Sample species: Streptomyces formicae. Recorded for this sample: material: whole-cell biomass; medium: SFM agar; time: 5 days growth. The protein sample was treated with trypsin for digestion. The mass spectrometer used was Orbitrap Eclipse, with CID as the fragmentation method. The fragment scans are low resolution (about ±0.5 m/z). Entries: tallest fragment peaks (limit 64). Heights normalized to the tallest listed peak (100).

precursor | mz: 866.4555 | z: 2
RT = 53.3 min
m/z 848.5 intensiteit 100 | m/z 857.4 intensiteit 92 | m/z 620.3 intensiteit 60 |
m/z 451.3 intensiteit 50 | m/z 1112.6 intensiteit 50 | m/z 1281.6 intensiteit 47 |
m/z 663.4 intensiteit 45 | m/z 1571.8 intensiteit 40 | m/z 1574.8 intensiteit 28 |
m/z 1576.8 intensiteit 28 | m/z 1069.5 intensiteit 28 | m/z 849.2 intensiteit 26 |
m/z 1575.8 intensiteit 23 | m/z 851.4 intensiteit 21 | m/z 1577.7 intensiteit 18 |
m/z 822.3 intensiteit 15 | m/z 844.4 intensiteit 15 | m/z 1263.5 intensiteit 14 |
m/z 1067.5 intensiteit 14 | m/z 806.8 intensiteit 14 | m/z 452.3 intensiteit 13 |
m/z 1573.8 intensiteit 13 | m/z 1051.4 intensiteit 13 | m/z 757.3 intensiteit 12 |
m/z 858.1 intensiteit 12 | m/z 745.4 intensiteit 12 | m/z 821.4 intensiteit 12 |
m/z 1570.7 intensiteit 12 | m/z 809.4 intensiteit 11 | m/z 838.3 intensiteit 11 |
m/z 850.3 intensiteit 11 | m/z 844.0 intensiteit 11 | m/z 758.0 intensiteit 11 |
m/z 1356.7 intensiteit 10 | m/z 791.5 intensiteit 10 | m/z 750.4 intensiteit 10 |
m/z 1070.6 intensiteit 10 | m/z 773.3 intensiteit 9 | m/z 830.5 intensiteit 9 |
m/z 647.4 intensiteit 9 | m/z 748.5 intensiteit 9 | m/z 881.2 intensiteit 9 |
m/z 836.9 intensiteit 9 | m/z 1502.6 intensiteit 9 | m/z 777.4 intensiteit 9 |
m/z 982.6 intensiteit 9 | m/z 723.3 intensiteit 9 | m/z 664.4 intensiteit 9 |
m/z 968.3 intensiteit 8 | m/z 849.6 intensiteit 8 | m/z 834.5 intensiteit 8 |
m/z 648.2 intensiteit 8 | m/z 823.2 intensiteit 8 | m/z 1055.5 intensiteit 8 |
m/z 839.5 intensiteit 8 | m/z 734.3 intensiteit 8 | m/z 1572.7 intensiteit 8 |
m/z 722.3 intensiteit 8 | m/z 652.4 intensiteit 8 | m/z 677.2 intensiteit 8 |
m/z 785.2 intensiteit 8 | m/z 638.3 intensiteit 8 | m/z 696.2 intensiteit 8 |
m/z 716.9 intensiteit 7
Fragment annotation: 451.3 y1 | 452.3 y1+i | 620.3 b3 | 663.4 y3 | 664.4 y3+i | 677.2 b4 | 734.3 b5 | 750.4 y4 | 851.4 y5 | 857.4 prec-H2O²⁺ | 982.6 b7 | 1051.4 b8-H2O | 1055.5 y7 | 1069.5 b8 | 1070.6 b8+i | 1112.6 y8 | 1263.5 b10-H2O | 1281.6 b10 | 1356.7 y10
Possible identities:
1) (+304.21)-AEDGGFTSPDK(+304.21) 99%
PTMs: a TMTpro tag on the N-terminus and a TMTpro tag on K11 | Calculated mass: 1730.8972 Da | Precursor error: -0.4 ppm | Bond coverage: 8 of 10 | Measured neutral mass: 1730.896 Da | Order not shown by the fragments: E2-D3, P9-D10